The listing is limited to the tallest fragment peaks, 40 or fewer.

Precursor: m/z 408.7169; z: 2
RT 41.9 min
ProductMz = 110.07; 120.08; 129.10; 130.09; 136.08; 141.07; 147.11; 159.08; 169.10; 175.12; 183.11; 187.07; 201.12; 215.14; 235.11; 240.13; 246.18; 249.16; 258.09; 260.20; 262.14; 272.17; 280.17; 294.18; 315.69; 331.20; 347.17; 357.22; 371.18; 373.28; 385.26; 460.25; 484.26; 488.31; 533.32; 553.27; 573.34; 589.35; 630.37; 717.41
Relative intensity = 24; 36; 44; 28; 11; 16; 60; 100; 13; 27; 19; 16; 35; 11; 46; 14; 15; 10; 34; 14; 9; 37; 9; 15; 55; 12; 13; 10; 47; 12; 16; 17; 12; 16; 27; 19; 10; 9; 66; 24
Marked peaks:
  147.11 y1
  260.20 y2
  373.28 y3
  533.32 y4
  630.37 y5
  315.69 y5^2
  187.07 b2
  129.10 y1-H2O
  130.09 y1-NH3
  159.08 a2
  371.18 internal PC(+57.02)L
  484.26 internal PC(+57.02)LL
Candidate sequences:
  DAPC(+57.02)LLK (99%)
PTMs: carbamidomethylation on C4 | Elemental formula: C35H61N9O11S | Precursor mass error: -2.3 ppm | Share of listed intensity explained: 48% | Residues whose order the peaks leave open: D1-A2

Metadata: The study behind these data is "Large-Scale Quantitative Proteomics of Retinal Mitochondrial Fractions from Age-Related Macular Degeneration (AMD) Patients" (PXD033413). This sample is of Homo sapiens origin. Protein digestion was performed with trypsin. Instrument = Orbitrap Fusion Lumos.